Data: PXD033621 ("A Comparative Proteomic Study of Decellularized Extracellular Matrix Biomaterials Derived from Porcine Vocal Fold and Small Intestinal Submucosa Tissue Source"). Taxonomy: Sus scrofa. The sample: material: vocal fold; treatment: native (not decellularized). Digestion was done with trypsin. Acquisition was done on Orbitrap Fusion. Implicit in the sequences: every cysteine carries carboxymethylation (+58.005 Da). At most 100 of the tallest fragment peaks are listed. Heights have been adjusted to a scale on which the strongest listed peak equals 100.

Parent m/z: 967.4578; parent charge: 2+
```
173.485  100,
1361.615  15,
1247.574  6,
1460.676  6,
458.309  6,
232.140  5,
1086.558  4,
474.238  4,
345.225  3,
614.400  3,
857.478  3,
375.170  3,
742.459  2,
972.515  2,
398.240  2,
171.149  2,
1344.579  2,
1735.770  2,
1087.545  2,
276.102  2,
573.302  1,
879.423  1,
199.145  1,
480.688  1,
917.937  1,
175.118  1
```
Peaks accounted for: 175.12 [y1], 232.14 [y2], 345.23 [y3], 458.31 [y4], 614.40 [y6], 742.46 [y7], 857.48 [y8], 972.52 [y9], 1086.56 [y10], 1247.57 [y11], 1361.62 [y12], 1460.68 [y13], 1735.77 [y16], 917.94 [y17²⁺], 199.15 [b2], 474.24 [b5], 573.30 [b6], 1344.58 [y12-NH3], 171.15 [a2], 276.10 [internal-SGM], 375.17 [internal-VSGM], 398.24 [internal-QGVL]
Proposed sequence: VVSGMVNCNDDQGVLLGR
Certainty: high
Explained intensity: 42% | Bond coverage: 14 of 17 | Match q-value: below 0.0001 | Observed mass: 1932.901 Da